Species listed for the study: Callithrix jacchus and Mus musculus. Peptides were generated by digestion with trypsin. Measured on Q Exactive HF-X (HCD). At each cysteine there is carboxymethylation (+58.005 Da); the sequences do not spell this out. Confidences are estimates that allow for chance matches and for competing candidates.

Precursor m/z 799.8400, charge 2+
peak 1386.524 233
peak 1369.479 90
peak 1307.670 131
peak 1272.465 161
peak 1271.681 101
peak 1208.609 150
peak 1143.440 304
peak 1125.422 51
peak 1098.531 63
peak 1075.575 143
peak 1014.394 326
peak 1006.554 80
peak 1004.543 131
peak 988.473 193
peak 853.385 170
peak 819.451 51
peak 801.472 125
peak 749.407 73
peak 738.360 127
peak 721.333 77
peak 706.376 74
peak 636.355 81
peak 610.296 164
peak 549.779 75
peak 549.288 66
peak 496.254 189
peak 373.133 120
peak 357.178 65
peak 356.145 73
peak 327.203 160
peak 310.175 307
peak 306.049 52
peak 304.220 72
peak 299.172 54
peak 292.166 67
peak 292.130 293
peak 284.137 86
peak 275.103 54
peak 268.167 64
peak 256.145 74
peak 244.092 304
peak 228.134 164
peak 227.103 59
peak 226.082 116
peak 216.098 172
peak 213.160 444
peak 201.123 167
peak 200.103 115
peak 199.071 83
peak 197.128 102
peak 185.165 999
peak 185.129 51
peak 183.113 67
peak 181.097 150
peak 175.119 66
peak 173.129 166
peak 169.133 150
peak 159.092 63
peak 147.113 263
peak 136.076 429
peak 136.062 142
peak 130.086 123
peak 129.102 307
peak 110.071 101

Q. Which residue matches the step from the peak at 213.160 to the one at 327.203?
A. The gap is 114.043, which matches asparagine (N), residue mass 114.043.

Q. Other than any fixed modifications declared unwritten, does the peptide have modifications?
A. Modifications to report: none.

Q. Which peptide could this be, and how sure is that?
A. VLNEECDQNWYK
Estimated confidence: confident

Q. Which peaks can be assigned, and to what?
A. y1 at 147.113; y2 at 310.175; y3 at 496.254; y4 at 610.296; y5 at 738.360; y6 at 853.385; y7 at 1014.394; y8 at 1143.440; y9 at 1272.465; y10 at 1386.524; b2 at 213.160; b3 at 327.203; y1-H2O at 129.102; y1-NH3 at 130.086; y2-H2O at 292.166; y5-NH3 at 721.333; y8-H2O at 1125.422; a2 at 185.165; internal NE-CO at 216.098; internal NE-H2O at 226.082; internal LN at 228.134; internal NE at 244.092; internal LNE at 357.178; internal NEE at 373.133; immonium Y at 136.076; immonium W at 159.092

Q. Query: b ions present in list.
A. b2 and b3.

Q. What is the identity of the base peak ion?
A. The annotation at m/z 185.165 is a2, which stands for the first 2 residues (VL), charge 1+, minus CO.

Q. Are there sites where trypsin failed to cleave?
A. Zero missed sites.